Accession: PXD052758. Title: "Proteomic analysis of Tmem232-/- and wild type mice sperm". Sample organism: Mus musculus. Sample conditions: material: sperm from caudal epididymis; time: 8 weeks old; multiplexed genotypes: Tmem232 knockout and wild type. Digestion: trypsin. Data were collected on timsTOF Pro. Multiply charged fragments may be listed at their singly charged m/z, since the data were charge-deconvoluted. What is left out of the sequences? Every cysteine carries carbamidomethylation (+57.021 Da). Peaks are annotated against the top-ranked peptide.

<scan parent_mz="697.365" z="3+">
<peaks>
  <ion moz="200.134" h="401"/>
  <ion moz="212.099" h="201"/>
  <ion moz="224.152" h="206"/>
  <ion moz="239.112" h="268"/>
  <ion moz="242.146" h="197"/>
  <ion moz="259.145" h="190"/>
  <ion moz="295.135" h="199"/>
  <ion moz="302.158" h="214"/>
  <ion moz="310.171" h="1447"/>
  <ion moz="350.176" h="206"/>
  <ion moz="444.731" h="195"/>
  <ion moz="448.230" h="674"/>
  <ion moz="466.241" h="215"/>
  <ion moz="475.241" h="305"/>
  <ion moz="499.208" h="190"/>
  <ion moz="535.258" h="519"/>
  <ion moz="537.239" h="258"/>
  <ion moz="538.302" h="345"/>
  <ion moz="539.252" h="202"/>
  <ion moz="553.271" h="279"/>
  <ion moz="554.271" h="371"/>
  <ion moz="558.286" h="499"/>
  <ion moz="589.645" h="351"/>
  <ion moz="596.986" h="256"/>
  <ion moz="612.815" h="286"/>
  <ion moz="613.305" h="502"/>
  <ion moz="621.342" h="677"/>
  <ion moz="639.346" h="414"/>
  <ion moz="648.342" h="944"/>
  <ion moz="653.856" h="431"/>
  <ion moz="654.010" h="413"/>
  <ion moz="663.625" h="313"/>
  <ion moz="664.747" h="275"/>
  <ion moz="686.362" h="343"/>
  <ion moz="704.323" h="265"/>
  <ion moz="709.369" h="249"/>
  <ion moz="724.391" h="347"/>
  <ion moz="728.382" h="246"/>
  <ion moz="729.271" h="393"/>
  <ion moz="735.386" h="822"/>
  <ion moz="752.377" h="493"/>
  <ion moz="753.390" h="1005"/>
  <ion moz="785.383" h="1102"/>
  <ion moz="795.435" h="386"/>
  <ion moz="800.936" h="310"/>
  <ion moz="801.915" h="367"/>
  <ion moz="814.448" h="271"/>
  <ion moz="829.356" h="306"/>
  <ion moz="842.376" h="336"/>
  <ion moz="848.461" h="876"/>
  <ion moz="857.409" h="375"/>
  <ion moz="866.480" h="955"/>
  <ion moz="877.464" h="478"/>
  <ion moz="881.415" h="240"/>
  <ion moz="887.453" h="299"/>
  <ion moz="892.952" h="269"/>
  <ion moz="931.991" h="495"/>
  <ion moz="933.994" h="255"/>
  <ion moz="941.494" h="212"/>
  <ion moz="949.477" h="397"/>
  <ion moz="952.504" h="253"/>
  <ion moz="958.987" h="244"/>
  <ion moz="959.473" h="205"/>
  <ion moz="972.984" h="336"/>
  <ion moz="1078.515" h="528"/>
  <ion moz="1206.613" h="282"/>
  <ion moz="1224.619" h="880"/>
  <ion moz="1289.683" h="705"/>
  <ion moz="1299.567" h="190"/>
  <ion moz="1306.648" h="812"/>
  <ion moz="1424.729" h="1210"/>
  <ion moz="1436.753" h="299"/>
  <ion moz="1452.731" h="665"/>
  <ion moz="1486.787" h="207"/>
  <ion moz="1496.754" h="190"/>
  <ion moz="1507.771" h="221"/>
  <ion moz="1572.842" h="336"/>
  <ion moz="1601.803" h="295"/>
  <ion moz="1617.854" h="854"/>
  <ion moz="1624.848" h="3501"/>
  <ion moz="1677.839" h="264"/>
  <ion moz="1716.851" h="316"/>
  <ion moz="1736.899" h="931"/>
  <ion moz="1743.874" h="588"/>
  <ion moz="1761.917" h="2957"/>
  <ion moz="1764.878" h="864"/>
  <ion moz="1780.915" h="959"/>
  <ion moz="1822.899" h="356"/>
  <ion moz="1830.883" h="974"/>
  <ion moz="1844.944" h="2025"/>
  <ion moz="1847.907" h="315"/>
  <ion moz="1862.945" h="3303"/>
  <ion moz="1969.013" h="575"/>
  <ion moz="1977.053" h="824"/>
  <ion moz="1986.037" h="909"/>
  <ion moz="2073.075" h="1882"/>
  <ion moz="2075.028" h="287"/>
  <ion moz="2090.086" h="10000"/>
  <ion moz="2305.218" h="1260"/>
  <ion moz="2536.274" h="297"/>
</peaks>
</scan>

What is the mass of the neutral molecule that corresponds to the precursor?
From (m/z − 1.00728) × 3 we get 2089.073 Da.

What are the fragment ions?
{"y2+ +YK": 310.171, "y6+": 785.383, "y7+ +R": 941.494, "y9+ +PW": 1224.619, "y9++": 612.815, "y11+ +SL": 1424.729, "y13+ +SL": 1624.848, "y14+ +H": 1761.917, "y15+ +T": 1862.945, "y15++": 931.991, "b4+": 466.241, "b5+ +S": 553.271, "b7+ +LS": 753.390, "b8+ +L": 866.480, "b14+": 1617.854, "b15+ +Y": 1780.915, "y9-H2O+": 1206.613, "y14-H2O+": 1743.874, "y15-H2O+": 1844.944, "b4-H2O+": 448.230, "b5-H2O+": 535.258, "b6-H2O+": 648.342, "b7-H2O+": 735.386, "b8-H2O+": 848.461, "p+": 2090.086}

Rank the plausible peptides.
NLTHSLSLPWRPNTYYK [0.99]

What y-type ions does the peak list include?
y2, y6, y7, y9, y11, y13, y14 and y15.

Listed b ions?
b4, b5, b7, b8, b14 and b15.